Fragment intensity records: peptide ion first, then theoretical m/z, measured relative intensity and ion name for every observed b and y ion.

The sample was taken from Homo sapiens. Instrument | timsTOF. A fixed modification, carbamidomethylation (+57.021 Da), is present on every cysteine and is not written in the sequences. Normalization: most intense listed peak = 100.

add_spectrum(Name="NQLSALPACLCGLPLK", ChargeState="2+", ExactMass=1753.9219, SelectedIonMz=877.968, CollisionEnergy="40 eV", ms2=[
    (243.109,19,"b2"),
    (356.193,84,"b3"),
    (357.250,34,"y3"),
    (443.225,63,"b4"),
    (470.334,34,"y4"),
    (514.262,98,"b5"),
    (527.355,17,"y5"),
    (627.346,67,"b6"),
    (687.386,31,"y6"),
    (800.470,56,"y7"),
    (955.467,30,"b9"),
    (960.501,23,"y8"),
    (1128.590,100,"y10"),
    (1241.674,27,"y11"),
    (1312.712,14,"y12"),
    (1399.744,48,"y13"),
    (1512.828,43,"y14")
])

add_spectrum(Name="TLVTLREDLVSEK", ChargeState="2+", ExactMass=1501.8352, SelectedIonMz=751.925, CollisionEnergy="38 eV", ms2=[
    (363.187,100,"y3"),
    (462.256,66,"y4"),
    (575.340,69,"y5"),
    (684.440,48,"b6"),
    (690.367,39,"y6"),
    (813.483,27,"b7"),
    (819.409,69,"y7"),
    (928.510,45,"b8"),
    (975.511,38,"y8"),
    (1041.594,62,"b9"),
    (1088.595,33,"y9"),
    (1140.662,85,"b10"),
    (1189.642,44,"y10"),
    (1227.694,35,"b11"),
    (1288.711,24,"y11"),
    (1356.737,63,"b12")
])

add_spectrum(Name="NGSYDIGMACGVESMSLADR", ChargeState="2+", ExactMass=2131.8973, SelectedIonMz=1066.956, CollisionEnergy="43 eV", ms2=[
    (290.146,41,"y2"),
    (361.183,76,"y3"),
    (422.167,22,"b4"),
    (537.194,100,"b5"),
    (561.299,48,"y5"),
    (650.278,42,"b6"),
    (707.299,35,"b7"),
    (779.372,46,"y7"),
    (838.340,39,"b8"),
    (908.414,29,"y8"),
    (909.377,62,"b9"),
    (1064.504,30,"y10"),
    (1069.408,51,"b10"),
    (1224.535,51,"y11"),
    (1225.498,25,"b12"),
    (1295.572,19,"y12"),
    (1354.540,35,"b13"),
    (1483.634,54,"y14"),
    (1572.613,23,"b15")
])

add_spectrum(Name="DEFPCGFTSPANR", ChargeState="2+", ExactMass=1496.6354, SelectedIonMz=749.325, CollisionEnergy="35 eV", ms2=[
    (245.077,83,"b2"),
    (392.145,44,"b3"),
    (457.252,58,"y4"),
    (645.331,56,"y6"),
    (706.250,51,"b6"),
    (792.400,38,"y7"),
    (849.421,100,"y8"),
    (853.319,20,"b7"),
    (954.366,42,"b8"),
    (1041.398,31,"b9"),
    (1106.505,24,"y10")
])

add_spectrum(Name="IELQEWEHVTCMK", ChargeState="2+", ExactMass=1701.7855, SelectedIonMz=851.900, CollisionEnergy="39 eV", ms2=[
    (278.153,88,"y2"),
    (484.277,62,"b4"),
    (539.232,46,"y4"),
    (613.319,59,"b5"),
    (638.300,67,"y5"),
    (775.359,100,"y6"),
    (799.398,68,"b6"),
    (904.402,92,"y7"),
    (1065.500,73,"b8"),
    (1090.481,62,"y8"),
    (1164.568,36,"b9"),
    (1219.523,72,"y9"),
    (1347.582,50,"y10")
])

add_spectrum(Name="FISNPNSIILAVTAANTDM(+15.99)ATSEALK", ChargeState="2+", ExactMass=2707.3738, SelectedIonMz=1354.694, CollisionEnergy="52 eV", ms2=[
    (462.235,91,"b4"),
    (547.309,33,"y5"),
    (559.287,47,"b5"),
    (648.356,100,"y6"),
    (873.446,95,"b8"),
    (986.531,44,"b9"),
    (1082.503,44,"y10"),
    (1099.615,54,"b10"),
    (1196.546,44,"y11"),
    (1267.583,37,"y12"),
    (1269.720,50,"b12"),
    (1370.768,45,"b13"),
    (1439.668,43,"y14"),
    (1609.774,35,"y16")
])

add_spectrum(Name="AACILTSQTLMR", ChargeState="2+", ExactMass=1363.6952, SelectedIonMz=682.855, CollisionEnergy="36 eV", ms2=[
    (303.112,19,"b3"),
    (306.159,31,"y2"),
    (416.196,19,"b4"),
    (419.243,25,"y3"),
    (520.291,12,"y4"),
    (529.280,11,"b5"),
    (630.328,40,"b6"),
    (648.350,28,"y5"),
    (735.382,40,"y6"),
    (836.429,100,"y7"),
    (949.514,22,"y8"),
    (1062.598,22,"y9"),
    (1222.628,15,"y10")
])

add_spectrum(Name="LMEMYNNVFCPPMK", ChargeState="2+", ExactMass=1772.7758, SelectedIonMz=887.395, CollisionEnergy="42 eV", ms2=[
    (245.132,71,"b2"),
    (278.153,41,"y2"),
    (374.174,35,"b3"),
    (375.206,37,"y3"),
    (472.259,80,"y4"),
    (505.215,38,"b4"),
    (632.289,100,"y5"),
    (668.278,24,"b5"),
    (779.358,88,"y6"),
    (878.426,49,"y7"),
    (896.364,15,"b7"),
    (992.469,27,"y8"),
    (995.432,22,"b8"),
    (1106.512,94,"y9"),
    (1142.501,29,"b9"),
    (1269.575,22,"y10"),
    (1302.532,15,"b10"),
    (1400.616,19,"y11"),
    (1529.659,28,"y12")
])

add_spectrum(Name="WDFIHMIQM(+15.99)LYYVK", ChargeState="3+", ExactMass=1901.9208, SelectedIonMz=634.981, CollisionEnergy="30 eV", ms2=[
    (536.258,45,"b8^2"),
    (537.289,100,"y8^2"),
    (572.308,68,"y4"),
    (602.809,87,"y9^2"),
    (609.775,88,"b9^2"),
    (671.338,100,"y10^2"),
    (685.392,43,"y5"),
    (801.415,50,"y12^2"),
    (830.365,21,"b6"),
    (832.427,92,"y6"),
    (858.928,61,"y13^2"),
    (943.449,29,"b7"),
    (960.486,63,"y7"),
    (1073.570,34,"y8"),
    (1204.610,51,"y9")
])

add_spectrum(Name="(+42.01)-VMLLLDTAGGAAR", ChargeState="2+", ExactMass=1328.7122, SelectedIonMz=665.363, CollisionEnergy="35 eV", ms2=[
    (386.211,13,"b3"),
    (431.236,21,"y5"),
    (499.295,19,"b4"),
    (603.321,19,"y7"),
    (612.379,18,"b5"),
    (718.348,22,"y8"),
    (727.406,27,"b6"),
    (831.432,100,"y9"),
    (944.516,30,"y10"),
    (1013.534,14,"b10")
])

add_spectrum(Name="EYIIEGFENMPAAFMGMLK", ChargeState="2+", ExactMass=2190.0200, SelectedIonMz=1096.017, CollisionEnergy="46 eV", ms2=[
    (293.113,72,"b2"),
    (391.237,31,"y3"),
    (406.197,94,"b3"),
    (448.259,18,"y4"),
    (519.281,100,"b4"),
    (579.299,32,"y5"),
    (648.324,23,"b5"),
    (705.345,22,"b6"),
    (726.368,54,"y6"),
    (797.405,22,"y7"),
    (852.414,22,"b7"),
    (965.495,62,"y9"),
    (981.456,16,"b8"),
    (1095.499,27,"b9"),
    (1096.535,26,"y10"),
    (1210.578,28,"y11"),
    (1226.540,19,"b10"),
    (1339.621,31,"y12"),
    (1465.667,19,"b13"),
    (1486.689,20,"y13"),
    (1543.711,15,"y14")
])

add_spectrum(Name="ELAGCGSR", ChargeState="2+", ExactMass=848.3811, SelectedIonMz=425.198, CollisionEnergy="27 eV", ms2=[
    (262.151,43,"y2"),
    (319.172,19,"y3"),
    (479.203,27,"y4"),
    (536.225,85,"y5"),
    (607.262,100,"y6"),
    (720.346,27,"y7")
])